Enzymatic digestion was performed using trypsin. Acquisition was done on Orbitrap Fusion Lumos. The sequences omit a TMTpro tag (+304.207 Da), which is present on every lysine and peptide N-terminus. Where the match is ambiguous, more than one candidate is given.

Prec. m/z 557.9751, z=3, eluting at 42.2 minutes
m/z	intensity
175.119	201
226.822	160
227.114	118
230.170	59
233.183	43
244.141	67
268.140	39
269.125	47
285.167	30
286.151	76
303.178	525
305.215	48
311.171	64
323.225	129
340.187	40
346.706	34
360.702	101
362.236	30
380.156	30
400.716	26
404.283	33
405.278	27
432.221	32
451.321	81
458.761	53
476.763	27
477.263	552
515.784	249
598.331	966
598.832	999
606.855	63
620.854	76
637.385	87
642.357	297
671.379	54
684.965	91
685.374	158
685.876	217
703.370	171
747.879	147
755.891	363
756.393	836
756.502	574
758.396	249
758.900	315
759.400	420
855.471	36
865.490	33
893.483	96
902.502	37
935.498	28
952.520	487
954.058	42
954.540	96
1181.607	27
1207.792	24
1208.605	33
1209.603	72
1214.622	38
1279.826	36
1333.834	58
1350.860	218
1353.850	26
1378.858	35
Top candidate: GDSRPVNPLEQR
Match probability: 99%
Cleavages seen: 9 of 11
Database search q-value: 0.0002
Precursor neutral mass: 1670.903 Da
Order taken from the database: S3-R4, P8-L9
Ions assigned: y1 175.12 | y2 303.18 | y3 432.22 | y5 642.36 | y6 756.39 | y7 855.47 | y8 952.52 | y8++ 476.76 | y10++ 598.33 | b1 362.24 | b2 477.26 | b4++ 360.70 | b6++ 458.76 | b7++ 515.78 | b9++ 620.85 | b10++ 685.37 | y2-H2O 285.17 | y2-NH3 286.15 | y8-NH3 935.50 | b4-NH3 703.37 | b5-NH3++ 400.72 | int SR 244.14 | int PVN 311.17 | int PLE 340.19 | intact tag 305.22 | y10++ 13C 598.83 | b10++ 13C 685.88